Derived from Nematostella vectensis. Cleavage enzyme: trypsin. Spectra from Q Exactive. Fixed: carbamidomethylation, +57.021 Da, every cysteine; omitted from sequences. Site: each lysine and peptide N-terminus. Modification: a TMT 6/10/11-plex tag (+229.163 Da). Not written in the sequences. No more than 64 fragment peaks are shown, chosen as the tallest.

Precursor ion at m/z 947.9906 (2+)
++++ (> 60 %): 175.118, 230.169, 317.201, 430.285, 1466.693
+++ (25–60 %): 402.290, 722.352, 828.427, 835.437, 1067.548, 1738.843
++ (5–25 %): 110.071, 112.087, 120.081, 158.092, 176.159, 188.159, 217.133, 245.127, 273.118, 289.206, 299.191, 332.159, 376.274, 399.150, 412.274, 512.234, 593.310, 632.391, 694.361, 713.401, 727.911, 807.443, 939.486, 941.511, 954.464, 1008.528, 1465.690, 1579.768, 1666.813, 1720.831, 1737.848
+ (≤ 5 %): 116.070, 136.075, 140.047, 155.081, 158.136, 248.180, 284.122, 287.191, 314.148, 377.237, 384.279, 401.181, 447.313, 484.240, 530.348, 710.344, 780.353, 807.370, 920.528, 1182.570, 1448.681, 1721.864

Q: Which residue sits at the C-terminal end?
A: Arginine, written R.

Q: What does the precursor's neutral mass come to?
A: With 1.00728 as the proton mass, (m/z − 1.00728) × 2 = 1893.967 Da.

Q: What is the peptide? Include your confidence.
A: SLPGEDIPFSSFVDR - 0.99

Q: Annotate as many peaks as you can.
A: 112.087 (imm. R-NH3), 120.081 (imm. F), 155.081 (internal PG), 158.092 (y1-NH3), 175.118 (y1), 217.133 (internal PF-CO), 230.169 (cleaved tag), 245.127 (internal PF), 273.118 (y2-NH3), 284.122 (internal PGE), 289.206 (a1), 314.148 (internal PFS-H2O), 317.201 (b1), 332.159 (internal PFS), 399.150 (internal PGED), 402.290 (a2), 412.274 (b2-H2O), 430.285 (b2), 512.234 (internal PGEDI), 710.344 (y6), 713.401 (b5), 828.427 (b6), 941.511 (b7), 954.464 (y8), 1067.548 (y9), 1182.570 (y10), 1465.690 (y13)

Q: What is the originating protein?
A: JmjC domain-containing protein (NEMVEDRAFT_v1g200049, A7RPA5), residues 115 to 129.

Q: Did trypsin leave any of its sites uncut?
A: No missed sites.